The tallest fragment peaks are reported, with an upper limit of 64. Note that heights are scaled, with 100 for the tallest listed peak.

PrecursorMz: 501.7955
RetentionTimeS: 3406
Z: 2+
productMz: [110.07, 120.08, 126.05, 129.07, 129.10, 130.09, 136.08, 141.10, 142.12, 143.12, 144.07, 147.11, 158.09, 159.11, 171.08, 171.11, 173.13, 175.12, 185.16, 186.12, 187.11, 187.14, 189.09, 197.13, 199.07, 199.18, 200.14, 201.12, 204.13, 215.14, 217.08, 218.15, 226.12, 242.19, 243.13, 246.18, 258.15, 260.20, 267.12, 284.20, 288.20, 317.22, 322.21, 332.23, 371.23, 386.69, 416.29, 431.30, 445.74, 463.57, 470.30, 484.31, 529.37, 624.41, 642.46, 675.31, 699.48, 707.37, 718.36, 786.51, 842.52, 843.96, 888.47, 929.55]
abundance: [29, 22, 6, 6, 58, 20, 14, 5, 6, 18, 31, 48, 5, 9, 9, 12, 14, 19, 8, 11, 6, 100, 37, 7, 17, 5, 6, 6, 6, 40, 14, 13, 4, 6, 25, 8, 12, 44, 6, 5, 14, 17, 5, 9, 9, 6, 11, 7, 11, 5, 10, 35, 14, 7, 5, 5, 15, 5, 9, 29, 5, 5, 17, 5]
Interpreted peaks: 129.10 is y1-18 | 147.11 is y1 | 189.09 is a2 | 786.51 is y8 | 130.09 is y1-17 | 317.22 is y3 | 199.07 is b2-18 | 699.48 is y7 | 529.37 is y5 | 217.08 is b2 | 218.15 is y2 | 258.15 is internal SGL | 416.29 is y4 | 371.23 is internal SGLL | 201.12 is y2-17 | 200.14 is y2-18 | 284.20 is internal GLL | 642.46 is y6
Interpretation: DTSGLLVVAK (0.99)
Modifications: none
Calculated monoisotopic mass: 1001.5757 Da
Backbone bonds with an ion: 8 of 9
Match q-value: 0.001
Species: Dehalobacter restrictus
Neutral mass: 1001.576 Da
Order not shown by the fragments: D1-T2

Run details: Biological source: Dehalobacter restrictus. Digestion: trypsin. The instrument was Orbitrap Exploris 480, and the fragmentation method was HCD.